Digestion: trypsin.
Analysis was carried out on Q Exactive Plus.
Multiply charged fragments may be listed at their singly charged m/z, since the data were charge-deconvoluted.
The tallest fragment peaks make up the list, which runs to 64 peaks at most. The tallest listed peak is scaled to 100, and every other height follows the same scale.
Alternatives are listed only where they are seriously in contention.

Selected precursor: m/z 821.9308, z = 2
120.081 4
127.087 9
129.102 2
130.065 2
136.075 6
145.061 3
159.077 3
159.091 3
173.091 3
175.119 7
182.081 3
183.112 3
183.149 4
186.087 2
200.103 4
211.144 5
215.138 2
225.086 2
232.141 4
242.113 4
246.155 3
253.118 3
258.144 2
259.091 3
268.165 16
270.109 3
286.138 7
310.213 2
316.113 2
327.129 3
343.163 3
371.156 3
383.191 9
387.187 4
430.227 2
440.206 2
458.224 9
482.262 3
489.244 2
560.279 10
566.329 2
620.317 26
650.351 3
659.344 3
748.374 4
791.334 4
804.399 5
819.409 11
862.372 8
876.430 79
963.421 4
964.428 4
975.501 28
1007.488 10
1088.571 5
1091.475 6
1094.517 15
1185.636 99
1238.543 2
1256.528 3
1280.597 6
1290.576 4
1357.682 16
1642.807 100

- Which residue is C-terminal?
  R (arginine).

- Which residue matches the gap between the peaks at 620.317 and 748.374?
  That is a gap of 128.057, so it matches glutamine (Q) (residue mass 128.059).

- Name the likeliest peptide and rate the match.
  ATID[Carbamidomethyl]PLVGAQPYQGR
Est. probability: 90%

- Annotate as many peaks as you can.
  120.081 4 unassigned
127.087 9 unassigned
129.102 2 unassigned
130.065 2 unassigned
136.075 6 immonium Y
145.061 3 unassigned
159.077 3 unassigned
159.091 3 unassigned
173.091 3 b2
175.119 7 y1
182.081 3 unassigned
183.112 3 unassigned
183.149 4 PL-CO internal
186.087 2 QG internal
200.103 4 AQ internal
211.144 5 PL internal
215.138 2 TI internal
225.086 2 unassigned
232.141 4 y2
242.113 4 D[Carbamidomethyl]P-CO internal
246.155 3 unassigned
253.118 3 unassigned
258.144 2 ID[Carbamidomethyl]-CO internal
259.091 3 unassigned
268.165 16 b3-H2O
270.109 3 D[Carbamidomethyl]P internal
286.138 7 ID[Carbamidomethyl] internal
310.213 2 PLV internal
316.113 2 unassigned
327.129 3 unassigned
343.163 3 unassigned
371.156 3 unassigned
383.191 9 ID[Carbamidomethyl]P internal
387.187 4 TID[Carbamidomethyl] internal
430.227 2 a4
440.206 2 unassigned
458.224 9 b4
482.262 3 D[Carbamidomethyl]PLV internal
489.244 2 unassigned
560.279 10 unassigned
566.329 2 PLVGAQ internal
620.317 26 y5
650.351 3 b6-H2O
659.344 3 unassigned
748.374 4 y6
791.334 4 unassigned
804.399 5 unassigned
819.409 11 y7
862.372 8 unassigned
876.430 79 y8
963.421 4 unassigned
964.428 4 unassigned
975.501 28 y9
1007.488 10 unassigned
1088.571 5 unassigned
1091.475 6 unassigned
1094.517 15 unassigned
1185.636 99 y11
1238.543 2 unassigned
1256.528 3 unassigned
1280.597 6 unassigned
1290.576 4 unassigned
1357.682 16 y12
1642.807 100 unassigned

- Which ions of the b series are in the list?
  b2 and b4.

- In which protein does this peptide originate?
  Succinate--CoA ligase [ADP-forming] subunit beta (sucC, P53593), residues 147 to 161.

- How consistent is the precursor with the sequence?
  m/z (calc) = 821.9310; error = -0.3 ppm.